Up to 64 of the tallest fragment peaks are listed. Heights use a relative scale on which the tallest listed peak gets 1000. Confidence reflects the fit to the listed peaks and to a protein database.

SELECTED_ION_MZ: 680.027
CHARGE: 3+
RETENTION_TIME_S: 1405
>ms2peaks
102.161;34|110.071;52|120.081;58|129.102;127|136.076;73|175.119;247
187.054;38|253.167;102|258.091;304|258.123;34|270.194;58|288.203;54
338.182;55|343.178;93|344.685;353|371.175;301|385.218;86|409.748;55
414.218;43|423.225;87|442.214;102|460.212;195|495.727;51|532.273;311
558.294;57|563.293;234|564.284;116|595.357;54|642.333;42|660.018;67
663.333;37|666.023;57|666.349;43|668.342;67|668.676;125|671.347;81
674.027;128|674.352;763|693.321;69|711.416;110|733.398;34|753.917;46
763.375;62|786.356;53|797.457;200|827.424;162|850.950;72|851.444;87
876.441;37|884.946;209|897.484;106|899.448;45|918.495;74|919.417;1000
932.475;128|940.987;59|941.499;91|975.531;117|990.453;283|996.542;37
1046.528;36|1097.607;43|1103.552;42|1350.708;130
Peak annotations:
- y1 +R, 175.119
- y2 +Y, 338.182
- y4 +GH, 532.273
- y5 2+ +R, 344.685
- y12 2+, 763.375
- y13 2+ +K, 827.424
- y14 2+ +D, 884.946
- y15 3+ +R, 642.333
- b2 +LR, 270.194
- b3 +D, 385.218
- b6 +KGY, 733.398
- b8 +IE, 975.531
- b11 +FLD, 1350.708
- b12 2+ +R, 753.917
- b14 2+ +GH, 850.950
- b15 2+ +Y, 932.475
- y4-NH3 2+, 258.123
- y5-NH3, 671.347
- y6-NH3, 786.356
- y7-NH3, 899.448
- y8-NH3, 1046.528
- y14-NH3 2+, 876.441
- b2-NH3, 253.167
- p-H2O 3+, 674.027
- p-NH3 3+, 674.352
- imm. H, 110.071
- imm. F, 120.081
- imm. Y, 136.076
- b14 2+ isotope, 851.444
Best hit: LRDKGYIEFLDRGHYR (firm, 99%)
Chemical formula: C92H140N28O25
Monoisotopic mass: 2037.0544 Da
Explained intensity: 45%
Protein match: Type II site-specific deoxyribonuclease (Amuc_1564, B2ULJ8)
Taxon: Akkermansia muciniphila
Residues whose order the peaks leave open: G5-Y6, I7-E8, F9-D11, G13-H14

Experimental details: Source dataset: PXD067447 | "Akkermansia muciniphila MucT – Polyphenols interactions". Material from Akkermansia muciniphila ATCC BAA-835 was analysed. Experimental condition: strain: MucT (ATCC BAA-835); material: cells; medium: basal medium; treatment: vehicle control; time: 12 h. Proteins were digested with trypsin. Precursors were fragmented using HCD; instrument: Orbitrap Exploris 480.